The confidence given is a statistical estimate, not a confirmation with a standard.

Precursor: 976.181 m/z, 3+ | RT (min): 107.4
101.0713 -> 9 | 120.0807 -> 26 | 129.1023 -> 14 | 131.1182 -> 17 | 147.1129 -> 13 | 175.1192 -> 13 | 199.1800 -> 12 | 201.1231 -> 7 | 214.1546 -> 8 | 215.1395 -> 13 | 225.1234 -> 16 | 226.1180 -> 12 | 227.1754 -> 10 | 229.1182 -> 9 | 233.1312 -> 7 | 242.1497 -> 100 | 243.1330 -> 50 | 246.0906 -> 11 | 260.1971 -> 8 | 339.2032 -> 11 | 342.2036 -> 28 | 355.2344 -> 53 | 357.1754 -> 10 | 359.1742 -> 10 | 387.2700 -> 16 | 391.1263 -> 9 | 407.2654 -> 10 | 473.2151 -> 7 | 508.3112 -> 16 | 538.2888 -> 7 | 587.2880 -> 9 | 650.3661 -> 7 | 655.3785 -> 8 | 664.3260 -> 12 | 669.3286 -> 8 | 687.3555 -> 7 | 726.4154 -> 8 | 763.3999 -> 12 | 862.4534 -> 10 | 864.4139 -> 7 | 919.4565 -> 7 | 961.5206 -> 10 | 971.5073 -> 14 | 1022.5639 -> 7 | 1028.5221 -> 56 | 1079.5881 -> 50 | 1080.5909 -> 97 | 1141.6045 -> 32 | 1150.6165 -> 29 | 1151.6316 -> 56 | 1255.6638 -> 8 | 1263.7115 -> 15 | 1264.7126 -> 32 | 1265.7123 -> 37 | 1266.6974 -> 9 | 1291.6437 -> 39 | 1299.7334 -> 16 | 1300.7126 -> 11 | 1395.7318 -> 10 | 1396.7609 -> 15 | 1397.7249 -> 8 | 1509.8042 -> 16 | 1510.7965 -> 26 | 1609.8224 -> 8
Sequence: IQLINNMLDKVNEM(+15.99)IIGGGMAFTFLK
Probability: 98%
Lower-ranked matches: -
Molecular formula: C131H216N32O37S3; Backbone bonds with an ion: 13 of 25; Protein match: Phosphoglycerate kinase 1 (PGK1, P00558); Protein's organism: Homo sapiens; Order taken from the database: I1-Q2, I4-N12, M14-I15, G18-M20
Fragment annotation: b2 = 242.1497, y10 = 1028.5221, b3 = 355.2344, b11-H2O isotope = 1265.7123, y11 = 1141.6045, b11-H2O = 1264.7126, imm. F = 120.0807, b2-NH3 = 225.1234, y4 = 508.3112, b12 = 1396.7609, y1-H2O = 129.1023, y9 = 971.5073, y1 = 147.1129, b13^2+ = 763.3999, int. GGM = 246.0906, y3 = 407.2654, int. NML = 359.1742, imm. Q = 101.0713, int. NEM(+15.99) = 391.1263, y2 = 260.1971, y6 = 726.4154, a2 = 214.1546, y5 = 655.3785, int. INNM = 473.2151

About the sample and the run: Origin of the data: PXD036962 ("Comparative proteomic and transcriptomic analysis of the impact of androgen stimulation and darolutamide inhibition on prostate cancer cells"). Source species: Homo sapiens. The sample: strain: VCaP; material: prostate cancer cell line. The enzyme used for digestion was trypsin. Instrument = Q Exactive Plus; fragmentation = HCD.